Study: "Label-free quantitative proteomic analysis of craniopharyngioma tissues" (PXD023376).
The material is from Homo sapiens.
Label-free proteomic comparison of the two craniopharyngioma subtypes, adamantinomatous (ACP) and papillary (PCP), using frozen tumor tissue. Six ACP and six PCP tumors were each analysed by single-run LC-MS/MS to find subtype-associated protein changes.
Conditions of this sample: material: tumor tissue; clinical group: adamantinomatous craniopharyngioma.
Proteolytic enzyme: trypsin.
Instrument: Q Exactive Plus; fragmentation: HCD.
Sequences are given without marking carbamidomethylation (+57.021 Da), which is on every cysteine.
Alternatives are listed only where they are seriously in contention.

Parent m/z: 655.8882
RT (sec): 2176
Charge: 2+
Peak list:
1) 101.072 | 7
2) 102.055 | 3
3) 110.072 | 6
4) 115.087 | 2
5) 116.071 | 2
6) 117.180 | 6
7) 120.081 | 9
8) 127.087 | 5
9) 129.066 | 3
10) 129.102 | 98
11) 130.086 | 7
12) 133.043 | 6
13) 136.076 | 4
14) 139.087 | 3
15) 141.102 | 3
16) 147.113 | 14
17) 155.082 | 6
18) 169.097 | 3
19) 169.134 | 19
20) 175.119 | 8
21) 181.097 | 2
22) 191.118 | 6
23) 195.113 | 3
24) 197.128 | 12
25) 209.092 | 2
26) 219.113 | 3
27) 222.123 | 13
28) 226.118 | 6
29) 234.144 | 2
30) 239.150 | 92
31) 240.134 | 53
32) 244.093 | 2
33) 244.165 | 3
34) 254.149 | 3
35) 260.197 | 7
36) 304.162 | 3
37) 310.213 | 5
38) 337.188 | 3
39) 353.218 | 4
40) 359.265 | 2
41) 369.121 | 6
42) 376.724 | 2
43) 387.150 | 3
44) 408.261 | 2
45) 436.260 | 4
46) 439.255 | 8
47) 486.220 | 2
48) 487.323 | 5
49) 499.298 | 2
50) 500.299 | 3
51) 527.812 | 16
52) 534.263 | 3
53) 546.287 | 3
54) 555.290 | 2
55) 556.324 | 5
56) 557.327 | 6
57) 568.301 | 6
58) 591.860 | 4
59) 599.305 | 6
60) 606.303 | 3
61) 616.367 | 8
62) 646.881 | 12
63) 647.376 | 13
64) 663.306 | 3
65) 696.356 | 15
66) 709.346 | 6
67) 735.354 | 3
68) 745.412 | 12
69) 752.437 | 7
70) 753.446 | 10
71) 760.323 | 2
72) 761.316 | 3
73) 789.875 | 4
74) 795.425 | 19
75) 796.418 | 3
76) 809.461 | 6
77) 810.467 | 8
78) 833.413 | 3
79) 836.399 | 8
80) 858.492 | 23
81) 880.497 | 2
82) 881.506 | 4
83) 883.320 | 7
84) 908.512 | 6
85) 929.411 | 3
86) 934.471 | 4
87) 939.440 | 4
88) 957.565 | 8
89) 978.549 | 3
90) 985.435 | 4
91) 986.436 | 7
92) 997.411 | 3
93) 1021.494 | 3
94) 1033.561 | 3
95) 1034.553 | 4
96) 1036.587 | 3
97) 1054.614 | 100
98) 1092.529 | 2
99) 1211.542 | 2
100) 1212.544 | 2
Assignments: 101.072 is a(1) | 102.055 is E immonium | 129.102 is y(1)-18 | 130.086 is y(1)-17 | 147.113 is y(1) | 169.134 is internal PV-28 | 197.128 is internal PV | 239.150 is b(2)-18 | 240.134 is b(2)-17 | 260.197 is y(2) | 310.213 is internal PVL | 337.188 is b(3)-17 | 359.265 is y(3) | 387.150 is internal EEQ | 436.260 is b(4)-17 | 439.255 is internal PVLE | 486.220 is internal EEQV | 487.323 is y(4) | 527.812 is y(9)^2 | 568.301 is internal PVLEE | 591.860 is y(10)^2 | 616.367 is y(5) | 646.881 is precursor-18^2 | 647.376 is precursor-17^2 | 696.356 is internal PVLEEQ | 745.412 is y(6) | 858.492 is y(7) | 957.565 is y(8) | 1033.561 is b(9)-18 | 1034.553 is b(9)-17 | 1054.614 is y(9)
Candidate peptides:
1. QKPVLEEQVIK (99%)
Molecular formula: C59H103N15O18; Explained intensity: 65%; Backbone bonds with an ion: 10 of 10; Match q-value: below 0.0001; Protein match: Kinectin (KTN1, Q86UP2); Location: 121-131; Neutral mass: 1309.762 Da; Residues whose order the peaks leave open: none
Further peaks fit a co-eluting peptide: SGDRGETGPAGPAGPVGPVGAR, charge 3, m/z 654.66; its peaks: 175.119 is y(1) | 499.298 is y(5) | 556.324 is y(6) | 752.437 is y(8) | 760.323 is b(8) | 809.461 is y(9) | 880.497 is y(10) | 985.435 is b(11)